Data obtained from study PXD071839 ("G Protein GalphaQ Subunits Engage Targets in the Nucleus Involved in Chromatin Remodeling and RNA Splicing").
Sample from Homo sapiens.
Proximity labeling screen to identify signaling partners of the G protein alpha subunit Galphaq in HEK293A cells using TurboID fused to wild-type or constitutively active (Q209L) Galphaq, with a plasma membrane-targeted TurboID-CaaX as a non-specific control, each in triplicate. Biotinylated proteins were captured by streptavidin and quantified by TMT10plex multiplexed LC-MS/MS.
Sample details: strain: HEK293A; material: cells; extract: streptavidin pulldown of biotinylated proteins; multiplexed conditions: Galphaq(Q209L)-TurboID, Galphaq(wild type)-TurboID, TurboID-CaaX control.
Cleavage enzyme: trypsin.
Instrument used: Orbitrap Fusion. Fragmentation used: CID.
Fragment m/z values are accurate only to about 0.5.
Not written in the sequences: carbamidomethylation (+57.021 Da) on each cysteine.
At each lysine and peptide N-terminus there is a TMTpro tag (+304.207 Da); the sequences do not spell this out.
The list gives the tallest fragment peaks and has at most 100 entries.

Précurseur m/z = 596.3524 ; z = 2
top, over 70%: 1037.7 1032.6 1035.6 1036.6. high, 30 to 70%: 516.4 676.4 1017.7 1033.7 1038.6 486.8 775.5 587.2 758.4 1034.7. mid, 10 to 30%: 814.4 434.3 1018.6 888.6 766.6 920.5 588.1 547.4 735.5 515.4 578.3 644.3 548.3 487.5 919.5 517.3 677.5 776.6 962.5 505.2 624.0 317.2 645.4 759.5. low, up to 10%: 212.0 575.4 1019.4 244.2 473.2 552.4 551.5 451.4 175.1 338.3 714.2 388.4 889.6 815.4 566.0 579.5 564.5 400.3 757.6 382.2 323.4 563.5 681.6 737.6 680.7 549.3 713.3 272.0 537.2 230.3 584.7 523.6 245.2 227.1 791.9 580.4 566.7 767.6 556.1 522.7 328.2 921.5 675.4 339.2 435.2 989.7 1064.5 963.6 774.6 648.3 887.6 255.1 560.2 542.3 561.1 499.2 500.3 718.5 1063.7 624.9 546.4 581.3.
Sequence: EIEVLER
Confidence: 0.50
Alternatives: ELEVLER 0.50
Precursor neutral mass: 1190.690 Da
Peak labels under the best match: y4 516.4, b3 676.4, b6 1017.7, b4 775.5, precursor-H2O^2+ 587.2, y6 758.4, b1 434.3, b6 iso1 1018.6, b5 888.6, b2 547.4, y4 iso1 517.3, b3 iso1 677.5, b4 iso1 776.6, y5 645.4, y6 iso1 759.5, y1 175.1, b5 iso1 889.6, y3-NH3 400.3, b4-H2O 757.6, b1 iso1 435.2, a6 989.7, a3 648.3